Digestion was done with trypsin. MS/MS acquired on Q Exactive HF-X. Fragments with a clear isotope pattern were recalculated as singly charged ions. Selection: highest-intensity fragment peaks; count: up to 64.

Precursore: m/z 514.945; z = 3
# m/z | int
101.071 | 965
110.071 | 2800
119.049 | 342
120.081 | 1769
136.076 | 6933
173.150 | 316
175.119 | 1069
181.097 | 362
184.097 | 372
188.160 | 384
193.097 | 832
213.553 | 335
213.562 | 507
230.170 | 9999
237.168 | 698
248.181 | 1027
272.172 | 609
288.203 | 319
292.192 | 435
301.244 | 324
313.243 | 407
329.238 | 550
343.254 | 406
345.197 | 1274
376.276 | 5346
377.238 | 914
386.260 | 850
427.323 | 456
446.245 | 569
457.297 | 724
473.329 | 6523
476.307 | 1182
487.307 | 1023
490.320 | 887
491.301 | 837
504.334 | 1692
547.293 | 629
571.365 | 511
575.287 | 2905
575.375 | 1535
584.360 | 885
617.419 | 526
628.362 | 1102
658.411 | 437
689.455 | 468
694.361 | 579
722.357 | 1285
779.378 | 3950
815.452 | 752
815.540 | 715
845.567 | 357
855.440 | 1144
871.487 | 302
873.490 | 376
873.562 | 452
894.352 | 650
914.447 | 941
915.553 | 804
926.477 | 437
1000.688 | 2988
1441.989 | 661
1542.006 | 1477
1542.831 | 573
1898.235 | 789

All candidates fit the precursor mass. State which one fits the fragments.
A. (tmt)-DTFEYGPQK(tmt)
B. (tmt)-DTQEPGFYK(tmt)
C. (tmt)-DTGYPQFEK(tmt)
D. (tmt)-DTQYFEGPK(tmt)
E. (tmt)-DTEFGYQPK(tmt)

E, i.e. (tmt)-DTEFGYQPK(tmt).

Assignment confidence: 0.99
Assigned peaks: {"whole tag": 230.17, "immonium Y": 136.08, "y2": 473.33, "y1": 376.28, "b5": 779.38, "b3": 575.29, "immonium F": 120.08, "b4": 722.36, "b1": 345.20, "immonium Q": 101.07, "y3-17": 584.36, "y2^2": 237.17, "a3": 547.29, "a4": 694.36, "b2": 446.25}